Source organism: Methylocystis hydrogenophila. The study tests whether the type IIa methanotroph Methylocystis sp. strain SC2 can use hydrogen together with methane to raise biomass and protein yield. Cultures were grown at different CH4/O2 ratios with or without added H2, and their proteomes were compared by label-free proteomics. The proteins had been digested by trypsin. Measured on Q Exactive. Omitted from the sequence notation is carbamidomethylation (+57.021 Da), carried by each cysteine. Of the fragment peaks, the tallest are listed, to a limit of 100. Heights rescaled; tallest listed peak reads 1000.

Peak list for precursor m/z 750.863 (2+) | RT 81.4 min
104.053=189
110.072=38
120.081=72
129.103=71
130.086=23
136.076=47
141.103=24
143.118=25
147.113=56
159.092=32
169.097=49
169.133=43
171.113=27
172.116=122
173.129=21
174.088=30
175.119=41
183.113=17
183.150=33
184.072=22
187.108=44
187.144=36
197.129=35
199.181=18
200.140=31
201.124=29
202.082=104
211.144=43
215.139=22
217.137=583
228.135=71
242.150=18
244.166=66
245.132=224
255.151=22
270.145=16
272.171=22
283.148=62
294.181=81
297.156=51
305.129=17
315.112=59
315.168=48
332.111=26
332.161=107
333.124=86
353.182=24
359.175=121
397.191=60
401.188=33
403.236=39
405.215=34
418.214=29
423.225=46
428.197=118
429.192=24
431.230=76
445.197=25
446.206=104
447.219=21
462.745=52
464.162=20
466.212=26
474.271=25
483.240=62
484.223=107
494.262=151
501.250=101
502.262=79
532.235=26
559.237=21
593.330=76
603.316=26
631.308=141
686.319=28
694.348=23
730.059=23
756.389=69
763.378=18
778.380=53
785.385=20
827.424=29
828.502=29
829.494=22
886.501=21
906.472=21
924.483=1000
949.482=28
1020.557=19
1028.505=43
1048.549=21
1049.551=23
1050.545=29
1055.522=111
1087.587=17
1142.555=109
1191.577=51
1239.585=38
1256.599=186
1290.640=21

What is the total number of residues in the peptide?
13 residues in total.

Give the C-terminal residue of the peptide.
K (lysine).

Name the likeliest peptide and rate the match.
MLNSMPAYVAEFK (0.99)

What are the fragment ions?
ion	m/z
imm. M	104.053
imm. F	120.081
y1-H2O	129.103
y1-NH3	130.086
imm. Y	136.076
PA-CO internal	141.103
VA-CO internal	143.118
y1	147.113
PA internal	169.097
VA internal	171.113
NS-CO internal	174.088
NS-H2O internal	184.072
LN-CO internal	200.140
NS internal	202.082
a2	217.137
LN internal	228.135
b2	245.132
y2	294.181
LNS-H2O internal	297.156
NSM-H2O internal	315.112
LNS internal	315.168
PAY internal	332.161
NSM internal	333.124
b3	359.175
y3-H2O	405.215
a4	418.214
y3	423.225
b4-H2O	428.197
PAYV internal	431.230
b4	446.206
y8(2+)	462.745
y4	494.262
PAYVA internal	502.262
b5-H2O	559.237
y5	593.330
PAYVAE internal	631.308
y6	756.389
y7	827.424
y8-H2O	906.472
y8	924.483
y9	1055.522
y10	1142.555
y11	1256.599

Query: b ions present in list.
b2, b3 and b4.

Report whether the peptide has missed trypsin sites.
No, none.